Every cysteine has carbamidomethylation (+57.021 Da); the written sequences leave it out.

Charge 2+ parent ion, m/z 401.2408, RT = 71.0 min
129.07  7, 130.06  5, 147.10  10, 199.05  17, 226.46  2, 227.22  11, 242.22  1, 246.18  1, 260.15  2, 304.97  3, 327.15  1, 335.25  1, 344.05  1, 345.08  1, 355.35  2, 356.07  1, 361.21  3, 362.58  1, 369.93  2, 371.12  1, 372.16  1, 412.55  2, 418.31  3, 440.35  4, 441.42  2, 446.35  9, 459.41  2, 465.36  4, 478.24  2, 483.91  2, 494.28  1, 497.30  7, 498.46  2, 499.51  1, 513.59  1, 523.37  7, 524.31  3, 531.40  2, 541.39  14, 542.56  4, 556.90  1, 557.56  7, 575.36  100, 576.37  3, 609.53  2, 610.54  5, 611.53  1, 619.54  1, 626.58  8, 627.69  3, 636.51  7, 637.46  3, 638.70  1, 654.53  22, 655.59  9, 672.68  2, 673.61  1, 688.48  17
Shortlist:
1) EPTLTLK (prob. 35%)
2) EPTLTIK (prob. 35%)
3) ILEGLEK (prob. 5%)
4) anything else (prob. 25%)
Precursor neutral mass: 800.467 Da
Annotated peaks, assuming the first:
129.07  7 y1-H2O, 130.06  5 ?, 147.10  10 y1, 199.05  17 a2, 226.46  2 ?, 227.22  11 b2, 242.22  1 ?, 246.18  1 ?, 260.15  2 y2, 304.97  3 ?, 327.15  1 ?, 335.25  1 ?, 344.05  1 ?, 345.08  1 ?, 355.35  2 ?, 356.07  1 ?, 361.21  3 y3, 362.58  1 ?, 369.93  2 ?, 371.12  1 ?, 372.16  1 ?, 412.55  2 ?, 418.31  3 ?, 440.35  4 ?, 441.42  2 ?, 446.35  9 ?, 459.41  2 ?, 465.36  4 ?, 478.24  2 ?, 483.91  2 ?, 494.28  1 ?, 497.30  7 ?, 498.46  2 ?, 499.51  1 ?, 513.59  1 ?, 523.37  7 ?, 524.31  3 ?, 531.40  2 ?, 541.39  14 ?, 542.56  4 ?, 556.90  1 ?, 557.56  7 y5-H2O, 575.36  100 y5, 576.37  3 y5 13C, 609.53  2 ?, 610.54  5 ?, 611.53  1 ?, 619.54  1 ?, 626.58  8 ?, 627.69  3 ?, 636.51  7 ?, 637.46  3 ?, 638.70  1 ?, 654.53  22 y6-H2O, 655.59  9 y6-H2O 13C, 672.68  2 ?, 673.61  1 ?, 688.48  17 ?

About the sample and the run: The sample was obtained from Bos taurus. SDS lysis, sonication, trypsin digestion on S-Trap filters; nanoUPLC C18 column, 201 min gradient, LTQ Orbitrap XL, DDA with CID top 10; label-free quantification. The sample was digested using trypsin. For these spectra the fragmentation method was CID. Low-resolution MS/MS; allow 0.5 m/z on fragment masses.